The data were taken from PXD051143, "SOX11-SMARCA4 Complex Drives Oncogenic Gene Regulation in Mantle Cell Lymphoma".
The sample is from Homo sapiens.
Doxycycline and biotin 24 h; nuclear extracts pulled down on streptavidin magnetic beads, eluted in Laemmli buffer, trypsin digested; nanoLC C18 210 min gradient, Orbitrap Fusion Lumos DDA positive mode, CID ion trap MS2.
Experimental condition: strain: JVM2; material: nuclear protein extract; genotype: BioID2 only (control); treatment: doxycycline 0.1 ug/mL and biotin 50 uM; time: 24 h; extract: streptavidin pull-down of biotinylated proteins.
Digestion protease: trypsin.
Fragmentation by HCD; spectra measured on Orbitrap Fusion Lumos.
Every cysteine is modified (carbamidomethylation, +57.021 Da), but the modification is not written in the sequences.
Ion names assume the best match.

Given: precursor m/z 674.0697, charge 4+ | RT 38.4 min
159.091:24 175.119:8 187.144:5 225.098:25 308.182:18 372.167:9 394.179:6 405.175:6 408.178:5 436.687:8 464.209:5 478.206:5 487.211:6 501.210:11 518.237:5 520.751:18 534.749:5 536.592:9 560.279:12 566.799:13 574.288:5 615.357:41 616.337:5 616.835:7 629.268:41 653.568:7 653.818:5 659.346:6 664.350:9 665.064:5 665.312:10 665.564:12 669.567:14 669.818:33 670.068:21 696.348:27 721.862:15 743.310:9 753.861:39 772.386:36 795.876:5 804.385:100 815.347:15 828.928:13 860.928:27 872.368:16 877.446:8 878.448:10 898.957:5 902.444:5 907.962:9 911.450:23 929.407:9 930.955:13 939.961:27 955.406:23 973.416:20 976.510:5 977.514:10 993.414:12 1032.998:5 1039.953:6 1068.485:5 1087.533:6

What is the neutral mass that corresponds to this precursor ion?
Evaluating 4 × (m/z − 1.00728) gives 2692.250 Da.

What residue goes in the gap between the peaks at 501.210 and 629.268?
Measured gap 128.058 versus residue mass 128.059: a match to glutamine (Q).

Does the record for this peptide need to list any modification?
Yes (oxidation on M15).

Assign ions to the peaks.
ion	m/z
y13^2	804.385
y5	615.357
b5	629.268
y12^2	753.861
y13-64^2	772.386
precursor-17^4	669.818
y14^2	860.928
y11^2	696.348
y16^2	939.961
b2	225.098
imm(W)	159.091
y15^2	911.450
b8-18	955.406
precursor-17^4 13C	670.068
b8	973.416
y5^2	308.182
b7	872.368
y12-64^2	721.862
b6	815.347
precursor-18^4	669.567
y16-18^2	930.955
y9^2	566.799
y14-64^2	828.928
b4	501.210
y16-64^2	907.962
b3	372.167
y11-64^2	664.350
y13^3	536.592
b7^2	436.687
y1	175.119
y10^2 13C	616.835
internal-FEQ	405.175
b17^2	1039.953
b8^2	487.211
b8-18^2	478.206
y14^3	574.288
b9-18^2	534.749
internal-VM(+15.99)RD	518.237
y17^2	1032.998
b9-18	1068.485
b6^2	408.178
y15-18^2	902.444
y13-17^2	795.876
y10^2	616.337

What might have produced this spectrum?
SHFEQWGTLTDCVVM(+15.99)RDPNTKR - 99%

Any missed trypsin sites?
It contains 2, located after R16 and K21.

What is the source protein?
Heterogeneous nuclear ribonucleoprotein A1 (HNRNPA1, P09651), residues 32 to 53 (not unique: other genes encoding it, 2).